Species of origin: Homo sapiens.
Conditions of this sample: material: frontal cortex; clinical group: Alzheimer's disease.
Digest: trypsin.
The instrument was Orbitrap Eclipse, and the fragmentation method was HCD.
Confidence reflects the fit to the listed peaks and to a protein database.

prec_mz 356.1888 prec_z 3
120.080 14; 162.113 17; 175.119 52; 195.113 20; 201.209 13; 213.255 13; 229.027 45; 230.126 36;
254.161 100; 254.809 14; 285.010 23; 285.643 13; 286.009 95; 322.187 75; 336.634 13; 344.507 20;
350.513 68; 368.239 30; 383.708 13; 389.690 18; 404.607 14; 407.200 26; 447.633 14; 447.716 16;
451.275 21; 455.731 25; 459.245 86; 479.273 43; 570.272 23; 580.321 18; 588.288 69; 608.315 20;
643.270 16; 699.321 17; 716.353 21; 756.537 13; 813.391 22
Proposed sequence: RPPQEHFR
Certainty: 99%
Modifications: none; Monoisotopic mass: 1065.5468 Da; Precursor mass error: -2.1 ppm; Share of listed intensity explained: 67%; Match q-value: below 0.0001; Observed mass: 1065.545 Da; Order not shown by the fragments: none
Fragment matches: y1 at 175.119; y2 at 322.187; y3 at 459.245; y3++ at 230.126; y4 at 588.288; y5 at 716.353; y6 at 813.391; y6++ at 407.200; y7++ at 455.731; b2 at 254.161; b4 at 479.273; b5 at 608.315; y4-H2O at 570.272; y4-H2O++ at 285.643; y5-NH3 at 699.321; a4 at 451.275; a5 at 580.321; prec-NH3+++ at 350.513; internal PP at 195.113; Imm-F at 120.080